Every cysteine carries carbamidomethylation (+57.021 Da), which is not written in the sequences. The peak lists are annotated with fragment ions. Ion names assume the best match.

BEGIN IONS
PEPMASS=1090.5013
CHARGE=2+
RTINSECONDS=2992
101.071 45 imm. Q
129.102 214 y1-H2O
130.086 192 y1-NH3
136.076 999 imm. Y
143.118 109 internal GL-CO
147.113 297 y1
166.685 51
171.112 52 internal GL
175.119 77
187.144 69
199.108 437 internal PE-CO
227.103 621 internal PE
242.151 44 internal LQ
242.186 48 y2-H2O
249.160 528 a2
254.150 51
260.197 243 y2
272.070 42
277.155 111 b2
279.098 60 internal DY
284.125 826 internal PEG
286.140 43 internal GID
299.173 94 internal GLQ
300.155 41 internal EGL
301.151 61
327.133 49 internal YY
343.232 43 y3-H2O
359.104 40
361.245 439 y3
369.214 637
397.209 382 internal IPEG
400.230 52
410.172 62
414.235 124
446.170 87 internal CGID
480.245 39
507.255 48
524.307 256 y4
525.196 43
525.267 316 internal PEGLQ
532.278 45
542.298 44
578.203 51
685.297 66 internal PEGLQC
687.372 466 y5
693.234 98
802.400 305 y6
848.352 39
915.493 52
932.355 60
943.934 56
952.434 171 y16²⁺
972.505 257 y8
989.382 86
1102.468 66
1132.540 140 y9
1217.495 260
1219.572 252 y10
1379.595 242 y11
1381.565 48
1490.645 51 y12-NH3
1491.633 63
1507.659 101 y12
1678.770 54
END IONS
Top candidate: YIPEGLQCSCGIDYYTLK (high, 99%)
Elemental formula: C97H146N22O31S2
Share of listed intensity explained: 78%
Cleavages seen: 12 of 17
Protein's organism: Homo sapiens
Residues whose order the peaks leave open: Y1-I2, P3-L6, G11-I12

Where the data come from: Organism(s): Homo sapiens. Sample conditions: clinical group: histologically normal; time: adult; material: retina; extract: SDS-PAGE gel protein fractionation; method: gel fractionation, LTQ Orbitrap Velos; fraction: 02. The protein sample was treated with trypsin for digestion. Peptide fragmentation: HCD.